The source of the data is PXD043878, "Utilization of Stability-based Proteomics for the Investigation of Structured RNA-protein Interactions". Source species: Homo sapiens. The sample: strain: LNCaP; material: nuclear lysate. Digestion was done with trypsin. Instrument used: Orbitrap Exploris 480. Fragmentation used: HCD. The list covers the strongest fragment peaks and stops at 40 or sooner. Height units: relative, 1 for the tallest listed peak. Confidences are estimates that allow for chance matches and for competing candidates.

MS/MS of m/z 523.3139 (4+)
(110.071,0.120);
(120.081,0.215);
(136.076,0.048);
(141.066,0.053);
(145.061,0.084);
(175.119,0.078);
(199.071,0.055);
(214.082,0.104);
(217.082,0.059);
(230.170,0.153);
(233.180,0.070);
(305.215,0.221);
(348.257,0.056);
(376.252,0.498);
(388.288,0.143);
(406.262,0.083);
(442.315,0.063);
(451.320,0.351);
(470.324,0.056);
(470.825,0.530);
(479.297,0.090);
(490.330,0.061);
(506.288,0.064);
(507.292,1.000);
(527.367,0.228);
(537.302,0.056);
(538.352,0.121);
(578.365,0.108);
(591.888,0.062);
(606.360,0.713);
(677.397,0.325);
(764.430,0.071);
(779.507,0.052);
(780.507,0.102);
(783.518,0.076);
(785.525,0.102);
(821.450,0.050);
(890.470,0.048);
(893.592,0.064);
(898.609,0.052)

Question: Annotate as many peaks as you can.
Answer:
ion	m/z
y(1)	451.320
y(2)(2+)	442.315
y(3)(2+)	470.825
y(4)(2+)	527.367
y(5)(2+)	591.888
b(1)	376.252
b(2)	507.292
b(3)	606.360
b(4)	677.397
b(5)	764.430
b(6)	821.450
b(7)-H2O	890.470
a(1)	348.257
a(2)	479.297
a(3)	578.365
int(SG)	145.061
int(SE-H2O)	199.071
int(SE)	217.082
int(GK[TMTpro])	490.330
cleaved tag	305.215

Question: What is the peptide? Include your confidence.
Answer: [TMTpro]-AMVASGSELGK[TMTpro]K[TMTpro]
Confidence: 0.99

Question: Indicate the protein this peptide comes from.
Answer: Adenylate kinase 2, mitochondrial (AK2, P54819), residues 52 to 63.

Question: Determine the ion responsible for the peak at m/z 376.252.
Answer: It is b(1) at m/z 376.252: the first residue (A), charge 1+.

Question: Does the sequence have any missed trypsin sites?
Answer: Yes: after K11 (1 in all).

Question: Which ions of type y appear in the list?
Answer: y1, y2, y3, y4 and y5.